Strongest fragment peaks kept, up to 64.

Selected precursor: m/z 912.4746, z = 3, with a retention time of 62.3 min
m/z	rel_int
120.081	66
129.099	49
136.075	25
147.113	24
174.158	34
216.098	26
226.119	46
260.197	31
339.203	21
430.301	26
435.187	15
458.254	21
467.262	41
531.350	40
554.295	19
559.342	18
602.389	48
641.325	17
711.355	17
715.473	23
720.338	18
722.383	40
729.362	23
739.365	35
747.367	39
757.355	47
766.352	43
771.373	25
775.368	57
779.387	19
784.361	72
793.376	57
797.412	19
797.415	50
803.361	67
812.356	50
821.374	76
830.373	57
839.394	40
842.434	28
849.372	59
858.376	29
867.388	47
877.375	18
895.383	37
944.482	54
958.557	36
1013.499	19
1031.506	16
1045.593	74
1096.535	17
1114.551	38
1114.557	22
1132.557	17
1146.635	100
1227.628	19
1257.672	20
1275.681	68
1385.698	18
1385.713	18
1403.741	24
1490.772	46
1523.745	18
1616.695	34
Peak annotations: 147.113: y1 | 260.197: y2 | 430.301: y4 | 531.350: y5 | 602.389: y6 | 715.473: y7 | 958.557: y9 | 1045.593: y10 | 1146.635: y11 | 1275.681: y12 | 1403.741: y13 | 1490.772: y14 | 226.119: b2 | 339.203: b3 | 467.262: b4 | 554.295: b5 | 641.325: b6 | 797.415: b8 | 944.482: b9 | 1031.506: b10 | 1132.557: b11 | 1257.672: y12-H2O | 1385.713: y13-H2O | 722.383: b7-H2O | 1013.499: b10-H2O | 1114.551: b11-H2O | 1227.628: b12-H2O | 216.098: int(QS) | 120.081: imm F
Leading candidate: PQLQSSVGFSTLSQETSENLATGILK - very high
Modifications: none
Precursor error: -0.2 ppm
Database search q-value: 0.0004

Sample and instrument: Protease: trypsin.